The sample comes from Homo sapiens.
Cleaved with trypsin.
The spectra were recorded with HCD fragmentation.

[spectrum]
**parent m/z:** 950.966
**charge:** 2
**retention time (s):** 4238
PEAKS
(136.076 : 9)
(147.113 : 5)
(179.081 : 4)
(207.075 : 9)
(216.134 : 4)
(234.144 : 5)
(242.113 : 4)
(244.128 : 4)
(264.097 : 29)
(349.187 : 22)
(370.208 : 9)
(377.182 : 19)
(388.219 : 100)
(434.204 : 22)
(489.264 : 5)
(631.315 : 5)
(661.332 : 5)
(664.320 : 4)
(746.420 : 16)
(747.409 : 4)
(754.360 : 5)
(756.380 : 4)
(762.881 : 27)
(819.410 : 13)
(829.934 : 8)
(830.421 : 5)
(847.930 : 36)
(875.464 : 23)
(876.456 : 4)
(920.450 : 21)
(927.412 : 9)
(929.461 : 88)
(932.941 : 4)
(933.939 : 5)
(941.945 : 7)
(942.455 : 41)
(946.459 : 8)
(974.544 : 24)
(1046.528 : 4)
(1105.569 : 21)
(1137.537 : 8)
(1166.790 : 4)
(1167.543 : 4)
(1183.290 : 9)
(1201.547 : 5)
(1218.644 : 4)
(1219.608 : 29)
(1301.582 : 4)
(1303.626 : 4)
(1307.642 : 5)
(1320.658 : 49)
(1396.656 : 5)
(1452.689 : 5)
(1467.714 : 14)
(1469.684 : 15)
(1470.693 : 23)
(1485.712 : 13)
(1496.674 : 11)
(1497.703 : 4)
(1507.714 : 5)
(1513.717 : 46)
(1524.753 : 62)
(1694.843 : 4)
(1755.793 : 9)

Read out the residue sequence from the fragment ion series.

For the precursor at m/z 950.966 in charge state 2+, the neutral mass is 1899.917 Da.

y series, read from the C-terminus, beginning at water plus a proton (19.018):
y1 147.113: +128.095 = K
y2 234.144: +87.031 = S
y4 388.219: +154.075 = a gap (could be G + P, in either order)
y5 489.264: +101.045 = T
y7 746.420: +257.156 = a gap (could be E + K, or R + T, in either order)
y8 875.464: +129.044 = E
y9 974.544: +99.080 = V
y10 1105.569: +131.025 = M
y11 1219.608: +114.039 = N
y12 1320.658: +101.050 = T
y13 1467.714: +147.056 = F
y14 1524.753: +57.039 = G
y16 1694.843: +170.090 = a gap (could be A + V, or G + L/I, in either order)
Gap from the last y ion to MH+: 206.08 = Y with the terminal +43.01

Beginning at a proton (1.007), read the b ions from the N-terminus:
b1 207.075: +206.068 = Y with the terminal +43.01
b2 264.097: +57.022 = G
b3 377.182: +113.085 = L/I
b4 434.204: +57.022 = G
b? 927.412: +493.208 = a gap that this step does not resolve
b? 1513.717: +586.305 = a gap that this step does not resolve

Putting the steps together: (+43.01)-YGLGFTNMVE<257.156>T<154.075>SK. This is not a full sequence. Any L could be I.

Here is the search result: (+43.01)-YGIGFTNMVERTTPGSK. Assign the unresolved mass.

RT weighs 257.149, for the gap of 257.156.
PG weighs 154.074, for the gap of 154.075.
The whole peptide comes to 1899.915 Da, against 1899.917 measured.

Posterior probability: 99%
Fragment ions: 136.076 = immonium Y | 147.113 = y1 | 179.081 = a1 | 207.075 = b1 | 216.134 = y2-H2O | 234.144 = y2 | 242.113 = internal PGS | 264.097 = b2 | 349.187 = a3 | 370.208 = y4-H2O | 377.182 = b3 | 388.219 = y4 | 434.204 = b4 | 489.264 = y5 | 664.320 = b6-H2O | 746.420 = y7 | 754.360 = y14-NH3++ | 762.881 = y14++ | 819.410 = y15++ | 847.930 = y16++ | 875.464 = y8 | 927.412 = b8 | 941.945 = precursor-H2O++ | 942.455 = precursor-NH3++ | 974.544 = y9 | 1105.569 = y10 | 1219.608 = y11 | 1303.626 = y12-NH3 | 1320.658 = y12 | 1467.714 = y13 | 1485.712 = a13 | 1496.674 = b13-NH3 | 1507.714 = y14-NH3 | 1513.717 = b13 | 1524.753 = y14 | 1694.843 = y16